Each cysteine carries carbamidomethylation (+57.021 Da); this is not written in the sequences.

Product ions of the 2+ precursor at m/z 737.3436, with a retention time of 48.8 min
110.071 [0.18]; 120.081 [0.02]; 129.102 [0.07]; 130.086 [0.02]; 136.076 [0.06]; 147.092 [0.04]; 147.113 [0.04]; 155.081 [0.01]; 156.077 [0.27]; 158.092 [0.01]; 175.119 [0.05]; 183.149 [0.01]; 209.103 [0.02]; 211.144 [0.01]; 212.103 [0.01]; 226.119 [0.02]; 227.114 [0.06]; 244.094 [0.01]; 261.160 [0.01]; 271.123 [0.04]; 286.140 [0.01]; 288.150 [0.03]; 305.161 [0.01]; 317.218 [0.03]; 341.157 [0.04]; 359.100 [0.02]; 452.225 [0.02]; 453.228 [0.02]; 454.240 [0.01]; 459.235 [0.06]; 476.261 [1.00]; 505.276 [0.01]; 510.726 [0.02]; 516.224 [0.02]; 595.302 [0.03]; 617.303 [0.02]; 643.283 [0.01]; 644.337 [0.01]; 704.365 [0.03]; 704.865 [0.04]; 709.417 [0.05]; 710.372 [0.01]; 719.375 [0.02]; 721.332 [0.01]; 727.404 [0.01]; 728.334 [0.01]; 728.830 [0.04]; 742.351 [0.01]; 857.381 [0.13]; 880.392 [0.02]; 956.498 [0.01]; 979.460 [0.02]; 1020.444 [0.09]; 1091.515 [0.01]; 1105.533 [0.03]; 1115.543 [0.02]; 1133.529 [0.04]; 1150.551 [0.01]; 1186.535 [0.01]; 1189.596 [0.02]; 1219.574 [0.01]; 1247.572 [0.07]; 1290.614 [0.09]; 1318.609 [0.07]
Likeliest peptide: MRPEEVDYINAH
ID confidence: near certain, 99%
Modified residues: none | Mass error: +0.6 ppm | Backbone bonds with an ion: 8 of 11 | Precursor neutral mass: 1472.673 Da | Cleavage: one end was not made by the enzyme
What each peak is:
- y1+, 156.077
- imm. H, 110.071
- b7+, 857.381
- b8+, 1020.444
- a11+, 1290.614
- b10+, 1247.572
- b11+, 1318.609
- imm. Y, 136.076
- y2+, 227.114
- b9+, 1133.529
- precursor-NH3++, 728.830
- b2-NH3+, 271.123
- y3+, 341.157
- a9+, 1105.533
- b2+, 288.150
- y5+, 617.303
- b8++, 510.726
- y2-H2O+, 209.103
- a10+, 1219.574
- y10+, 1186.535
- b5+, 643.283
- y4+, 454.240
- b6+, 742.351
- precursor-H2O++, 728.334

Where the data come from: Enzymatic digestion was performed using trypsin. Run on Orbitrap Exploris 480, fragmented with HCD.